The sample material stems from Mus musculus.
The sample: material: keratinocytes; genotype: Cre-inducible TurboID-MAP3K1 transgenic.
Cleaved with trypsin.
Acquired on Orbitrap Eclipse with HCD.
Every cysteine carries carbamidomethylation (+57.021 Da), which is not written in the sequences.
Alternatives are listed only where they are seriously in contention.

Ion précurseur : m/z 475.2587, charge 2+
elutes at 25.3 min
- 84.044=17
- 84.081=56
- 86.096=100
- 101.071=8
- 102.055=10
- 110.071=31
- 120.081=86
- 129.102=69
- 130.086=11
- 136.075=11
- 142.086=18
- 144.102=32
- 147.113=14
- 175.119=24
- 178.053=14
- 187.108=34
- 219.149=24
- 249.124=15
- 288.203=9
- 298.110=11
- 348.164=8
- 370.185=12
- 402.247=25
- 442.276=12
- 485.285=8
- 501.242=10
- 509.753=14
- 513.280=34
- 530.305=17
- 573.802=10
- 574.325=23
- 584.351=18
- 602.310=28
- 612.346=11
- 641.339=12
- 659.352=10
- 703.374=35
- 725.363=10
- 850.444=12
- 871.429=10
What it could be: {"VFEAVQTR": 0.99}
Theoretical neutral mass: 948.5029 Da
Precursor mass error: -0.0 ppm
Matched intensity: 27%
Backbone bonds with an ion: 4 of 7
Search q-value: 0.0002
From protein: DEP domain-containing protein 7 (Depdc7, Q91WS7)
Protein positions: 107-114
Organism: Mus musculus
Peak assignments: y1+ (175.119) | y5+ (574.325) | y6+ (703.374) | y7+ (850.444) | y4-H2O+ (485.285) | a2+ (219.149) | imm(E-H2O) (84.044) | imm(Q) (101.071) | imm(E) (102.055) | imm(F) (120.081)